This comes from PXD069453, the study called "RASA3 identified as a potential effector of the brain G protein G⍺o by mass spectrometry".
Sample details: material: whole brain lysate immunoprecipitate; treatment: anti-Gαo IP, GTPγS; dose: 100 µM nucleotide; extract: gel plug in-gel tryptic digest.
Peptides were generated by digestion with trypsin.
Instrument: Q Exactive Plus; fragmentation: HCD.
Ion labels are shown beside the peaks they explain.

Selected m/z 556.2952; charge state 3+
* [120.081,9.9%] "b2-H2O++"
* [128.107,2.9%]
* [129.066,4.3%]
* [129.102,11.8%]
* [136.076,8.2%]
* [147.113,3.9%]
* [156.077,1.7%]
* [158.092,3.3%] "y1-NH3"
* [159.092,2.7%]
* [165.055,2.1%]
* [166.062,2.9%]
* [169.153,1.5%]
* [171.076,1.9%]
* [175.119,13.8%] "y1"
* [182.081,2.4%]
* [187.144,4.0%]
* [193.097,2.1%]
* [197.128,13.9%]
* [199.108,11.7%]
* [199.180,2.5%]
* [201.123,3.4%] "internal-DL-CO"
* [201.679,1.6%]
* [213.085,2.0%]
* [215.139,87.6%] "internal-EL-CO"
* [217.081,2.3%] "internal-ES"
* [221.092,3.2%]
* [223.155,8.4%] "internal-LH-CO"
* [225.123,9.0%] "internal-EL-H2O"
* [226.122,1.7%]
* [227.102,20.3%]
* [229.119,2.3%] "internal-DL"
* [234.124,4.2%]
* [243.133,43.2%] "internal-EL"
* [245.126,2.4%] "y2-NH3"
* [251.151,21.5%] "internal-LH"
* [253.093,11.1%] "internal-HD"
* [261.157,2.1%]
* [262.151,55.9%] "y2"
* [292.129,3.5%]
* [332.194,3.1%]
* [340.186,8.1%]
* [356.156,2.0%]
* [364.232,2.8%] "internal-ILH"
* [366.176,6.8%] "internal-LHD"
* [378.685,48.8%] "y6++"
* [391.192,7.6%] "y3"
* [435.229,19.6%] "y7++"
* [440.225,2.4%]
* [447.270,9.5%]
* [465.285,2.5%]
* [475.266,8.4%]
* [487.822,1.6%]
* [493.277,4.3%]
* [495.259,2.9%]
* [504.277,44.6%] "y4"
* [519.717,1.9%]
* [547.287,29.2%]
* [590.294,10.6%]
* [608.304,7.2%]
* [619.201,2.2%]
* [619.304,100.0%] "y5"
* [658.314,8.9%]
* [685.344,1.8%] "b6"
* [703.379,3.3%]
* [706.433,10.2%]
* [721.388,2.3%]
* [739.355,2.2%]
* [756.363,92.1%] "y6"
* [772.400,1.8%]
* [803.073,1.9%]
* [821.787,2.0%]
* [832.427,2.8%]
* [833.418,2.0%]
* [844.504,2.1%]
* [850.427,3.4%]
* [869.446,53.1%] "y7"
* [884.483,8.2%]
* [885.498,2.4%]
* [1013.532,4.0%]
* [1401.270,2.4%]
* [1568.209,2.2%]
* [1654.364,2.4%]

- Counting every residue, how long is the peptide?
  It has 14 residues.

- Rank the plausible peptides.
  KQELEGILHDLESR - very high